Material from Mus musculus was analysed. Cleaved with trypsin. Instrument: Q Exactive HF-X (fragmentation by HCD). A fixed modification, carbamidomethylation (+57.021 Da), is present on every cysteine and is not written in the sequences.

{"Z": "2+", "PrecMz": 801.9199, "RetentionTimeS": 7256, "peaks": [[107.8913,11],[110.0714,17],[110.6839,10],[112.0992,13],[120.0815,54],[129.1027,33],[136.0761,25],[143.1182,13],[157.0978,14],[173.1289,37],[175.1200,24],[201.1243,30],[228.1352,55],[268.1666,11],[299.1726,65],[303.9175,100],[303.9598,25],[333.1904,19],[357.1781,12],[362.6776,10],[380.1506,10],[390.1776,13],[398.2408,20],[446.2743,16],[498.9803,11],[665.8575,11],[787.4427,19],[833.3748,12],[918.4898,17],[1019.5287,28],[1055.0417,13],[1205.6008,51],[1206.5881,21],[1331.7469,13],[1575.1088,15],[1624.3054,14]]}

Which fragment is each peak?
m/z 129.1027: a1
m/z 157.0978: b1
m/z 175.1200: y1
m/z 228.1352: b2
m/z 299.1726: b3
m/z 333.1904: y3
m/z 357.1781: int AAVD
m/z 398.2408: b4
m/z 446.2743: y4
m/z 787.4427: y7
m/z 918.4898: y8
m/z 1019.5287: y9
m/z 1205.6008: y11

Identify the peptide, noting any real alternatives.
[+43.0058]-LAAVDATMNQVLASR
Estimated probability: 90%

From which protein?
Protein disulfide-isomerase A6 (Pdia6, Q3TML0), residues 222 to 236.